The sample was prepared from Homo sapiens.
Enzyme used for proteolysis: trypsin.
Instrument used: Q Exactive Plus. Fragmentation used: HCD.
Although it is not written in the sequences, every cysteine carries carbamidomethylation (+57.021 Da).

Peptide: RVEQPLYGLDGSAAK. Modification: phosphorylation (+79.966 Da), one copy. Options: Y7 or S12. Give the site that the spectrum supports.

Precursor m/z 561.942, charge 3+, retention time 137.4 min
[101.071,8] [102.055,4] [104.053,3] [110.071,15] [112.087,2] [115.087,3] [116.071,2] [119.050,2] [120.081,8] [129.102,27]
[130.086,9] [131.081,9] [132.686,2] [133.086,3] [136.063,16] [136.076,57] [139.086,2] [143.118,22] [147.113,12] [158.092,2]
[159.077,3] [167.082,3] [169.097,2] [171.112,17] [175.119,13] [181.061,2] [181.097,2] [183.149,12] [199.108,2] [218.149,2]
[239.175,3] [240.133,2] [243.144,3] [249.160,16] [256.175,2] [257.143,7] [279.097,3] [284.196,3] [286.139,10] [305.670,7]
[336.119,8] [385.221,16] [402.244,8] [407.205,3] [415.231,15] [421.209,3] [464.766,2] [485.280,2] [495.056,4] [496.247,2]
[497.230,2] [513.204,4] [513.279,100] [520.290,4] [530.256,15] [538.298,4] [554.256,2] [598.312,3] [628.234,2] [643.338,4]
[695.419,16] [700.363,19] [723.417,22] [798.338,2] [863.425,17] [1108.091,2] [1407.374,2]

The ion evidence from y5 at 513.204, y6 at 628.234 and y8 at 798.338 matches a modified S12 and not a modification on Y7. The peptide is RVEQPLYGLDGS[+79.9663]AAK; the site is S12.

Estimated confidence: near certain, 99%
Annotation:
| m/z | ion |
|---|---|
| 147.113 | y1 |
| 218.149 | y2 |
| 513.204 | y5 |
| 628.234 | y6 |
| 798.338 | y8 |
| 256.175 | b2 |
| 385.221 | b3 |
| 513.279 | b4 |
| 257.143 | b4^2+ |
| 305.670 | b5^2+ |
| 723.417 | b6 |
| 129.102 | y1-H2O |
| 130.086 | y1-NH3 |
| 415.231 | y5-H3PO4 |
| 530.256 | y6-H3PO4 |
| 643.338 | y7-H3PO4 |
| 700.363 | y8-H3PO4 |
| 863.425 | y9-H3PO4 |
| 120.081 | b2-NH3^2+ |
| 496.247 | b4-NH3 |
| 520.290 | b9-NH3^2+ |
| 485.280 | a4 |
| 695.419 | a6 |
| 143.118 | internal-GL-CO |
| 171.112 | internal-GL |
| 286.139 | internal-GLD |
| 101.071 | Q immonium |
| 102.055 | E immonium |
| 112.087 | R-NH3 immonium |
| 136.076 | Y immonium |